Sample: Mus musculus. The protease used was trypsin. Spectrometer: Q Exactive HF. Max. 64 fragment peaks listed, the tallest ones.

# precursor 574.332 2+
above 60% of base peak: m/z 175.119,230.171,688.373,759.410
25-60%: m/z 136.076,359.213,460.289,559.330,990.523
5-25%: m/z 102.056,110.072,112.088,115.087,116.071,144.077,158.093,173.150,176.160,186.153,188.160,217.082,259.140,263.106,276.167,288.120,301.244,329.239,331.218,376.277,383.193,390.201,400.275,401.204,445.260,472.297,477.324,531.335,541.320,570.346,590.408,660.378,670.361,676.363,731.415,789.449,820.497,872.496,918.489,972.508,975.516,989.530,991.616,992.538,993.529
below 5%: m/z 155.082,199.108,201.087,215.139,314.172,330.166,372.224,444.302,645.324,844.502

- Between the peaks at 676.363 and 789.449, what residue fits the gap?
  The distance between the peaks is 113.086, which fits the residue mass of leucine or isoleucine (L/I), 113.084.

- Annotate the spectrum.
  175.119 y1+ +R, 276.167 y2+ +T, 460.289 y4+ +AL, 676.363 y6+ +SE, 789.449 y7+ +L, 359.213 b1+ +(+229.16)-E, 472.297 b2+ +L, 559.330 b3+ +S, 688.373 b4+ +E, 759.410 b5+ +A, 872.496 b6+ +L, 158.093 y1-NH3+, 259.140 y2-NH3+, 372.224 y3-NH3+, 541.320 b3-H2O+, 670.361 b4-H2O+, 331.218 a1+, 444.302 a2+, 531.335 a3+, 660.378 a4+, 731.415 a5+, 844.502 a6+, 201.087 EA internal, 215.139 LT internal, 217.082 SE internal, 288.120 SEA internal, 314.172 EAL internal, 330.166 LSE internal, 401.204 LSEA internal, 102.056 Imm-E, 112.088 Imm-R-NH3, 230.171 intact tag

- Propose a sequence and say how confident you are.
  (+229.16)-ELSEALTR
Confidence: 0.99